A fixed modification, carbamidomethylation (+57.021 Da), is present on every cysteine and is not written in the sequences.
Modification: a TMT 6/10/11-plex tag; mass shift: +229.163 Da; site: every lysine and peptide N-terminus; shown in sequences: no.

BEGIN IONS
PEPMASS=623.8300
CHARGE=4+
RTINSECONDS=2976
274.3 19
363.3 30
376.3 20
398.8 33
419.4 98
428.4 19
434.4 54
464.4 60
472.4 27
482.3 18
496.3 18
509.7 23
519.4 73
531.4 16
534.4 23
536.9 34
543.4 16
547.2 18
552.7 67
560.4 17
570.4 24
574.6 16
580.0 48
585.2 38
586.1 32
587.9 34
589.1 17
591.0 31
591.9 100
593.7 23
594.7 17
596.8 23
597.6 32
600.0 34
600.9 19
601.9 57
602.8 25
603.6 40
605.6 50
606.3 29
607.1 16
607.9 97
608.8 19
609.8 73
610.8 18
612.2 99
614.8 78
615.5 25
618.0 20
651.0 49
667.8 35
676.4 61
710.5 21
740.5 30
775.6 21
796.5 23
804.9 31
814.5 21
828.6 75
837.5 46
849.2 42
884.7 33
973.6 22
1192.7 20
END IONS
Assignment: DHNEAM[Oxidation]KPEEPPQNLLR
Chance of being right: 99%
Also possible: none found
PTMs: oxidation on M6; Calculated monoisotopic mass: 2491.2895 Da; Bond coverage: 7 of 16; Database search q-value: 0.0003; Neutral mass: 2491.291 Da; Order taken from the database: D1-H2, N3-E4, P8-E10, P12-R17
Annotation: [(740.5, "y6"), (837.5, "y7 +P"), (419.4, "y7++"), (1192.7, "y10 +PEE"), (596.8, "y10++"), (775.6, "y11++ +K"), (849.2, "y12++ +M[Oxidation]"), (884.7, "y13++ +A"), (482.3, "b2 +DH"), (363.3, "b4++ +NE"), (796.5, "b5 +A"), (398.8, "b5++"), (472.4, "b6++ +M[Oxidation]"), (651.0, "b7++ +K"), (828.6, "b10++ +PEE"), (552.7, "b10+++"), (585.2, "b11+++ +P")]

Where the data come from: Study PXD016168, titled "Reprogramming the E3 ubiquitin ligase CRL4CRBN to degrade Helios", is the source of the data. In terms of species, the sample is from Homo sapiens. Experimental condition: run type: fraction series; strain: Jurkat; material: cells; health: T-cell acute lymphoblastic leukemia cell line; time: 4 hours; tmt channels: vehicle (DMSO) x3, ALV1 1 µM, ALV2 1 µM; fraction: 13. Proteins were digested with trypsin. Peptides were fragmented with CID and the spectra were recorded on Orbitrap Fusion Lumos. Fragment masses are of low resolution, good to about 0.5 m/z.